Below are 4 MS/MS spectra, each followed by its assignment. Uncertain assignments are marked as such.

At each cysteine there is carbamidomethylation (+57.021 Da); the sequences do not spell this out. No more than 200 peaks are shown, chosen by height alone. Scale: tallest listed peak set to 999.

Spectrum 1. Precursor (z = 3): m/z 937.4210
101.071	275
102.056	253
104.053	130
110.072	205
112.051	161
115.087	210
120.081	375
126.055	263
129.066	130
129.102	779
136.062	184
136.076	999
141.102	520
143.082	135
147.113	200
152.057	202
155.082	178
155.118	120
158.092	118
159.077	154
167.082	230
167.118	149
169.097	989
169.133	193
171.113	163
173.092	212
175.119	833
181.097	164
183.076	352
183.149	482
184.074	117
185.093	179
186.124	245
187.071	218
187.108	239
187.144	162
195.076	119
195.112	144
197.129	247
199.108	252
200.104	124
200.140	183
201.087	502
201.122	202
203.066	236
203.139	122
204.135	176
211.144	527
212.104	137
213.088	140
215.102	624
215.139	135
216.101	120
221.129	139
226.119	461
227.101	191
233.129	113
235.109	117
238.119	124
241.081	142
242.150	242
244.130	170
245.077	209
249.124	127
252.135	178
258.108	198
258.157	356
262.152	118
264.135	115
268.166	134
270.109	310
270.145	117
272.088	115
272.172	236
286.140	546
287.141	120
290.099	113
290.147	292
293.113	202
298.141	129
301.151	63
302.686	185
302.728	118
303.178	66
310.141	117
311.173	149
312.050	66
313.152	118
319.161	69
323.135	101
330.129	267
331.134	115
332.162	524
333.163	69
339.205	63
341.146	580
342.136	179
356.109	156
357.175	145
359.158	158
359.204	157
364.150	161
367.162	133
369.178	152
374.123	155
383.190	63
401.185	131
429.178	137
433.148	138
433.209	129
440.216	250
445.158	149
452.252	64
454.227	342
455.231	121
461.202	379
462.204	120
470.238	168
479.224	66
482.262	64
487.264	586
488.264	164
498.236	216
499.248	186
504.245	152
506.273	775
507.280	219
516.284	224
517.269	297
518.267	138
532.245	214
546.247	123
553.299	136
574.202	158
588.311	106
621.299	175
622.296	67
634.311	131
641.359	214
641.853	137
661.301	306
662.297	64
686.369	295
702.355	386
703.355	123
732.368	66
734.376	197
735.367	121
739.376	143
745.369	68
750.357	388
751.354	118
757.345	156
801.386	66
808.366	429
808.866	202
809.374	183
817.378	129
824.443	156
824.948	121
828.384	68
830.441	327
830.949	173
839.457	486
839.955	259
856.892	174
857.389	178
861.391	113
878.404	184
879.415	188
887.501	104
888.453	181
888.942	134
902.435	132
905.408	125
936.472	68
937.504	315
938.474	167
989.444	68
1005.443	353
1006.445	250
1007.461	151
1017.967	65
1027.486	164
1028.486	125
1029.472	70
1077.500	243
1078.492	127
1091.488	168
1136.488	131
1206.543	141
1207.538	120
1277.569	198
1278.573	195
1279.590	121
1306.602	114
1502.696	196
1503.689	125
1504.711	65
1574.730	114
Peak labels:
| m/z | ion |
|---|---|
| 175.119 | y1 |
| 303.178 | y2 |
| 487.264 | y4 |
| 702.355 | y6 |
| 817.378 | y7 |
| 1005.443 | y9 |
| 1136.488 | y10 |
| 808.366 | y15(2+) |
| 856.892 | y16(2+) |
| 242.150 | b2 |
| 339.205 | b3 |
| 158.092 | y1-NH3 |
| 470.238 | y4-NH3 |
| 739.376 | b7-H3PO4 |
| 902.435 | b8-H3PO4 |
| 101.071 | imm(Q) |
| 104.053 | imm(M) |
| 136.076 | imm(Y) |
| 488.264 | y4 isotope |
| 703.355 | y6 isotope |
| 808.866 | y15(2+) isotope |
| 809.374 | y15(2+) 2nd isotope |
| 857.389 | y16(2+) isotope |
| 1006.445 | y9 isotope |
Leading candidate: LQPS(ph)PAYYPPPPDGLMGMDSQPSQR selected as M+1
Conf.: weak, 60%
Competing matches: LQPSPAYY(ph)PPPPDGLMGMDSQPSQR selected as M+1, very weak, 15%; LQPSPAY(ph)YPPPPDGLMGMDSQPSQR selected as M+1, very weak, 15%
From protein: Protein kinase Yak1 (prk-2, Q7SBT7) | Protein positions: 866-890

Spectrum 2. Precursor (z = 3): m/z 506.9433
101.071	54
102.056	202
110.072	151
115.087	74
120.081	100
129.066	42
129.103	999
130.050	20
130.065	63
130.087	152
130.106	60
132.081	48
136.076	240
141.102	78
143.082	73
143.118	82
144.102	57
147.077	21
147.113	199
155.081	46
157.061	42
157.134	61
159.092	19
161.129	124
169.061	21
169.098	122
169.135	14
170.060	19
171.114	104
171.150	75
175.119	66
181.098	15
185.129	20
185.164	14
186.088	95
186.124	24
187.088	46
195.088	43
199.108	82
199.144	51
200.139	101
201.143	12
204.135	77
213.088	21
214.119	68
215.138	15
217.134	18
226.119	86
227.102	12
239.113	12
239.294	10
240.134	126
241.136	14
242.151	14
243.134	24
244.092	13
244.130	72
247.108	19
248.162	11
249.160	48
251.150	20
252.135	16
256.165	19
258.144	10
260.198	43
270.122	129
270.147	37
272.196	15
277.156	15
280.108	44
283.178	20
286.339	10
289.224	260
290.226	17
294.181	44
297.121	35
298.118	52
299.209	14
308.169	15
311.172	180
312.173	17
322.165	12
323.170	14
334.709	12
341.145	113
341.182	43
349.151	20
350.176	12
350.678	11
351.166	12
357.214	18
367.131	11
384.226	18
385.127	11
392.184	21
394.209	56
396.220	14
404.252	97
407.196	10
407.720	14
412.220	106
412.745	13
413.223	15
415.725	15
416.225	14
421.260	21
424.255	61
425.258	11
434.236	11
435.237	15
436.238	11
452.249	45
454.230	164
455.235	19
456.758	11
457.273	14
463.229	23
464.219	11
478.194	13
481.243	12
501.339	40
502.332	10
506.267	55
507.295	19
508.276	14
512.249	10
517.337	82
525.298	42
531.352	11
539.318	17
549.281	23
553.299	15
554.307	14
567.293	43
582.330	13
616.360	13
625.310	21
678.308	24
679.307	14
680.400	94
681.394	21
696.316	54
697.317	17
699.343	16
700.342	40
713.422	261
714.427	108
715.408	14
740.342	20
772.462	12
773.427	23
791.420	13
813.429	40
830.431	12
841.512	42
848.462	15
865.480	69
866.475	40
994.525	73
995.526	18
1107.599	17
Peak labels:
| m/z | ion |
|---|---|
| 147.113 | y1 |
| 289.224 | y2 |
| 404.252 | y3 |
| 517.337 | y4 |
| 680.400 | y5 |
| 865.480 | y7 |
| 994.525 | y8 |
| 1107.599 | y9 |
| 199.108 | b2 |
| 270.147 | b3 |
| 341.182 | b4 |
| 412.220 | b5 |
| 525.298 | b6 |
| 129.103 | y1-H2O |
| 130.087 | y1-NH3 |
| 272.196 | y2-NH3 |
| 396.220 | y6-NH3(2+) |
| 848.462 | y7-NH3 |
| 181.098 | b2-H2O |
| 252.135 | b3-H2O |
| 323.170 | b4-H2O |
| 394.209 | b5-H2O |
| 171.114 | a2 |
| 242.151 | a3 |
| 384.226 | a5 |
| 214.119 | AAA internal |
| 240.134 | PAA internal |
| 256.165 | AAI internal |
| 311.172 | PAAA internal |
| 349.151 | GQY internal |
| 392.184 | YID internal |
| 424.255 | PAAAI internal |
| 478.194 | EGQY internal |
| 553.299 | PAAAIE internal |
| 101.071 | imm(Q) |
| 102.056 | imm(E) |
| 136.076 | imm(Y) |
| 241.136 | PAA internal isotope |
| 290.226 | y2 isotope |
| 312.173 | PAAA internal isotope |
| 413.223 | b5 isotope |
| 425.258 | PAAAI internal isotope |
| 995.526 | y8 isotope |
Leading candidate: TPAAAIEGQYIDK(me)K
Conf.: strong, 85%
Competing matches: another sequence or form, very weak, 15%
Chemical formula: C68H111N17O22 | From protein: 40S ribosomal protein S11 (NCU03102, Q7SFZ2) | Protein positions: 49-62 | Stretches of unproven order: T1-P2, G8-Q9

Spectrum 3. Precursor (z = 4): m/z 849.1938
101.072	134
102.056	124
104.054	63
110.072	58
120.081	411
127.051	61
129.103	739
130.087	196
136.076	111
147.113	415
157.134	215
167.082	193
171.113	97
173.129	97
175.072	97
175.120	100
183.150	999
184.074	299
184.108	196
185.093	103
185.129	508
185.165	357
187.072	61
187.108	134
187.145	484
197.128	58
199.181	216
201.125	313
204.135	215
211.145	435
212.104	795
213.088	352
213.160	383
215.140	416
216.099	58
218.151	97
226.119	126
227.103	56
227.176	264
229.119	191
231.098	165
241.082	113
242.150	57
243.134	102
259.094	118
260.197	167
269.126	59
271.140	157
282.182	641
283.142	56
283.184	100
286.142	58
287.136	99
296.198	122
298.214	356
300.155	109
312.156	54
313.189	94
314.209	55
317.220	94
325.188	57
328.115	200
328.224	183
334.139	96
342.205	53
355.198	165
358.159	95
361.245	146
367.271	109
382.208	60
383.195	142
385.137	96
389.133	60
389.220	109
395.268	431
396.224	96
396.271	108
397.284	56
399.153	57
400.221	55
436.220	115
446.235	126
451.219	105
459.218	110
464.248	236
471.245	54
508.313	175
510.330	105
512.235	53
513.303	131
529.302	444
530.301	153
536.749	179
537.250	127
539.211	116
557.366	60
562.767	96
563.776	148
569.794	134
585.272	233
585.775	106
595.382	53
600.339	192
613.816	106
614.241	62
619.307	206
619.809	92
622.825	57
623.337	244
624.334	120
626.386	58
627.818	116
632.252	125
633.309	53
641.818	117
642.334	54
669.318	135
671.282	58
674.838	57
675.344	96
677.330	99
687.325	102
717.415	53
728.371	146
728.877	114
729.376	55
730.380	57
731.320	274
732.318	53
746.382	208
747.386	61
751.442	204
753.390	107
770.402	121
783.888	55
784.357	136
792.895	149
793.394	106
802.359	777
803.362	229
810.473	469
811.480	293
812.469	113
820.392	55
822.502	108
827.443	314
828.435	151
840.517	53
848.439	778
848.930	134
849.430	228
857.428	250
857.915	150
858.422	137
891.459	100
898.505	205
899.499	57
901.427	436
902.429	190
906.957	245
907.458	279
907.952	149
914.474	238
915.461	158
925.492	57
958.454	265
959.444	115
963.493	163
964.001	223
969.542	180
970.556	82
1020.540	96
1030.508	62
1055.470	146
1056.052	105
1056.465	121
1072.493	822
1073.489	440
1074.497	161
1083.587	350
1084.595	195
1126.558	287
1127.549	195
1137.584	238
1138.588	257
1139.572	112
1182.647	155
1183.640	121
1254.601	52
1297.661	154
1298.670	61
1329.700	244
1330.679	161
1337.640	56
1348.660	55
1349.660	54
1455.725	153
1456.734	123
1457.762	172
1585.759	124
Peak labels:
| m/z | ion |
|---|---|
| 147.113 | y1 |
| 260.197 | y2 |
| 361.245 | y3 |
| 508.313 | y4 |
| 623.337 | y5 |
| 751.442 | y6 |
| 898.505 | y7 |
| 969.542 | y8 |
| 1083.587 | y9 |
| 1182.647 | y10 |
| 728.371 | y13(2+) |
| 792.895 | y14(2+) |
| 857.428 | y15(2+) |
| 906.957 | y16(2+) |
| 963.493 | y17(2+) |
| 389.133 | b4 |
| 632.252 | b6 |
| 731.320 | b7 |
| 802.359 | b8 |
| 901.427 | b9 |
| 451.219 | b9(2+) |
| 958.454 | b10 |
| 1072.493 | b11 |
| 536.749 | b11(2+) |
| 585.272 | b12(2+) |
| 641.818 | b13(2+) |
| 677.330 | b14(2+) |
| 129.103 | y1-H2O |
| 130.087 | y1-NH3 |
| 783.888 | y14-H2O(2+) |
| 614.241 | b6-H2O |
| 784.357 | b8-H2O |
| 1055.470 | b11-NH3 |
| 633.309 | b13-NH3(2+) |
| 175.072 | a2 |
| 269.126 | GNP internal |
| 271.140 | VGN internal |
| 282.182 | PIA internal |
| 286.142 | DVA internal |
| 298.214 | IAI internal |
| 325.188 | NPI internal |
| 342.205 | LVE internal |
| 358.159 | VEE internal |
| 382.208 | GNPI internal |
| 395.268 | PIAI internal |
| 396.224 | NPIA internal |
| 397.284 | AILV internal |
| 471.245 | LVEE internal |
| 102.056 | imm(E) |
| 120.081 | imm(F) |
| 283.184 | PIA internal isotope |
| 396.271 | PIAI internal isotope |
| 537.250 | b11(2+) isotope |
| 585.775 | b12(2+) isotope |
| 728.877 | y13(2+) isotope |
| 729.376 | y13(2+) 2nd isotope |
| 732.318 | b7 isotope |
| 793.394 | y14(2+) isotope |
| 803.362 | b8 isotope |
| 902.429 | b9 isotope |
| 907.458 | y16(2+) isotope |
| 907.952 | y16(2+) 2nd isotope |
| 964.001 | y17(2+) isotope |
| 1056.465 | b11-NH3 isotope |
| 1073.489 | b11 isotope |
| 1074.497 | b11 2nd isotope |
| 1084.595 | y9 isotope |
| 1183.640 | y10 isotope |
Leading candidate: DSGEKDVAVGNPIAILVEEGTDVNAFKDFTLK selected as M+2
Conf.: very strong, 99%
Chemical formula: C150H239N37O52 | From protein: Dihydrolipoyllysine-residue acetyltransferase component of pyruvate dehydrogenase complex, mitochondrial (mrp-3, P20285) | Protein positions: 94-125 | Stretches of unproven order: D1-E4, K5-D6, G20-D22

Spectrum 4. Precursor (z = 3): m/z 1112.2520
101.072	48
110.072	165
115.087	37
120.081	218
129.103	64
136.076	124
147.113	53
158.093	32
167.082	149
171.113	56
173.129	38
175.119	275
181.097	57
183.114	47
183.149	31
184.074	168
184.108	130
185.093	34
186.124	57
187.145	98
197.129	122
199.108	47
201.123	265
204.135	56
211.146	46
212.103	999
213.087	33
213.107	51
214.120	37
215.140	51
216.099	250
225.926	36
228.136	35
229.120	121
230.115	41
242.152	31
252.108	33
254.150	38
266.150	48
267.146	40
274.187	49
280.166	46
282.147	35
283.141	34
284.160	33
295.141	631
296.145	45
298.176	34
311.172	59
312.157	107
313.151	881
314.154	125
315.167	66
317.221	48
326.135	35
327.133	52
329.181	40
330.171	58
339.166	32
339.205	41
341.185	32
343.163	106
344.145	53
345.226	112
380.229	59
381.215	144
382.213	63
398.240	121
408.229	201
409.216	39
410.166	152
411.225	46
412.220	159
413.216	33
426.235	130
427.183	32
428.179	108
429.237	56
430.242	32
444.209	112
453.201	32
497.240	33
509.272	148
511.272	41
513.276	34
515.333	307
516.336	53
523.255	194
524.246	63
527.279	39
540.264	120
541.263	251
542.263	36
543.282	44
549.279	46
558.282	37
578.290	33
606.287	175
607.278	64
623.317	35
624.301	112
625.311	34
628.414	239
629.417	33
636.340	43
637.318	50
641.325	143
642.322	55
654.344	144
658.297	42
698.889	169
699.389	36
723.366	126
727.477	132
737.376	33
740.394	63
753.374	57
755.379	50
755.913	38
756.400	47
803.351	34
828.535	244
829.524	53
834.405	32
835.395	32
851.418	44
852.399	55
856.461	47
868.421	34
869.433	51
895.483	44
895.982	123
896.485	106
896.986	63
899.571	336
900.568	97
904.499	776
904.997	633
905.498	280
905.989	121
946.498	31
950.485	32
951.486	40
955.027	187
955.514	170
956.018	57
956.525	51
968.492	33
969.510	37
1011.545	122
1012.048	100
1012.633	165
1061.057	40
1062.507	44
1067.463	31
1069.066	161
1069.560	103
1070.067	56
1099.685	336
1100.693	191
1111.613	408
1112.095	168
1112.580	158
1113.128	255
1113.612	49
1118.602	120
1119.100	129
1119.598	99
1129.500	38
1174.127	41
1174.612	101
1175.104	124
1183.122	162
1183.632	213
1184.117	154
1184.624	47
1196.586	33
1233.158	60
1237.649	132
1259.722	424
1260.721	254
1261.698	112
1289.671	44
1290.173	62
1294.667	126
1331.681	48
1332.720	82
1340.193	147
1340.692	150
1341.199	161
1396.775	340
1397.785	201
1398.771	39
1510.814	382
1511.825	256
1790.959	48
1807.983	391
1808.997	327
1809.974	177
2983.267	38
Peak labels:
| m/z | ion |
|---|---|
| 175.119 | y1 |
| 274.187 | y2 |
| 345.226 | y3 |
| 515.333 | y5 |
| 628.414 | y6 |
| 727.477 | y7 |
| 828.535 | y8 |
| 899.571 | y9 |
| 1012.633 | y10 |
| 1099.685 | y11 |
| 1259.722 | y12 |
| 1396.775 | y13 |
| 698.889 | y13(2+) |
| 1510.814 | y14 |
| 755.913 | y14(2+) |
| 1807.983 | y17 |
| 904.499 | y17(2+) |
| 955.027 | y18(2+) |
| 1011.545 | y19(2+) |
| 1069.066 | y20(2+) |
| 1118.602 | y21(2+) |
| 1183.122 | y22(2+) |
| 1289.671 | y24(2+) |
| 1340.193 | y25(2+) |
| 229.120 | b2 |
| 541.263 | b5 |
| 654.344 | b6 |
| 755.379 | b7 |
| 869.433 | b8 |
| 968.492 | b9 |
| 158.093 | y1-NH3 |
| 1790.959 | y17-NH3 |
| 895.483 | y17-H2O(2+) |
| 895.982 | y17-NH3(2+) |
| 946.498 | y18-NH3(2+) |
| 1174.127 | y22-H2O(2+) |
| 1174.612 | y22-NH3(2+) |
| 1331.681 | y25-NH3(2+) |
| 523.255 | b5-H2O |
| 636.340 | b6-H2O |
| 637.318 | b6-NH3 |
| 737.376 | b7-H2O |
| 851.418 | b8-H2O |
| 852.399 | b8-NH3 |
| 950.485 | b9-H2O |
| 951.486 | b9-NH3 |
| 201.123 | a2 |
| 298.176 | a3 |
| 171.113 | IG internal |
| 181.097 | TP-H2O internal |
| 184.108 | PN-CO internal |
| 185.093 | DP-CO internal |
| 186.124 | NV-CO internal |
| 187.145 | TL-CO internal |
| 197.129 | TL-H2O internal |
| 199.108 | TP internal |
| 212.103 | PN internal |
| 213.087 | DP internal |
| 214.120 | NV internal |
| 215.140 | TL internal |
| 216.099 | NT internal |
| 242.152 | GLA internal |
| 252.108 | NH internal |
| 295.141 | PNT-H2O internal |
| 311.172 | NTL-H2O internal |
| 313.151 | PNT internal |
| 315.167 | TNV internal |
| 326.135 | EVD-H2O internal |
| 329.181 | NTL internal |
| 343.163 | NVE internal |
| 344.145 | EVD internal |
| 412.220 | PTVN internal |
| 426.235 | PNTL internal |
| 428.179 | DPNT internal |
| 429.237 | VDLT internal |
| 444.209 | TNVE internal |
| 527.279 | PNTLT internal |
| 549.279 | PTVNH internal |
| 641.325 | PNTLTN internal |
| 110.072 | imm(H) |
| 213.107 | PN internal isotope |
| 296.145 | PNT-H2O internal isotope |
| 314.154 | PNT internal isotope |
| 430.242 | VDLT internal isotope |
| 516.336 | y5 isotope |
| 542.263 | b5 isotope |
| 629.417 | y6 isotope |
| 699.389 | y13(2+) isotope |
| 896.485 | y17-NH3(2+) isotope |
| 896.986 | y17-NH3(2+) 2nd isotope |
| 900.568 | y9 isotope |
| 904.997 | y17(2+) isotope |
| 905.498 | y17(2+) 2nd isotope |
| 1012.048 | y19(2+) isotope |
| 1069.560 | y20(2+) isotope |
| 1070.067 | y20(2+) 2nd isotope |
| 1100.693 | y11 isotope |
| 1119.100 | y21(2+) isotope |
| 1119.598 | y21(2+) 2nd isotope |
| 1175.104 | y22-NH3(2+) isotope |
| 1183.632 | y22(2+) isotope |
| 1260.721 | y12 isotope |
| 1290.173 | y24(2+) isotope |
| 1340.692 | y25(2+) isotope |
| 1341.199 | y25(2+) 2nd isotope |
| 1397.785 | y13 isotope |
| 1511.825 | y14 isotope |
| 1808.997 | y17 isotope |
Leading candidate: LDPNTLTNVEVDLTPTVNHCSLATVIGLAVR selected as M+2
Conf.: strong, 95%
Chemical formula: C144H242N40O48S | From protein: FAM96B (NCU02573, V5IRG6) | Protein positions: 119-149 | Stretches of unproven order: L1-D2, P3-T5, P15-V17, G27-L28

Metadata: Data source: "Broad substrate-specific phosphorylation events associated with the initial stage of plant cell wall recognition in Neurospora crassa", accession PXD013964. The sample analysed here came from Neurospora crassa. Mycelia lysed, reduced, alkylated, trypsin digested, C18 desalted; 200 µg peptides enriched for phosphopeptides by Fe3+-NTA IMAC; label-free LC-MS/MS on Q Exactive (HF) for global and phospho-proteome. Enzymatic digestion was performed using trypsin.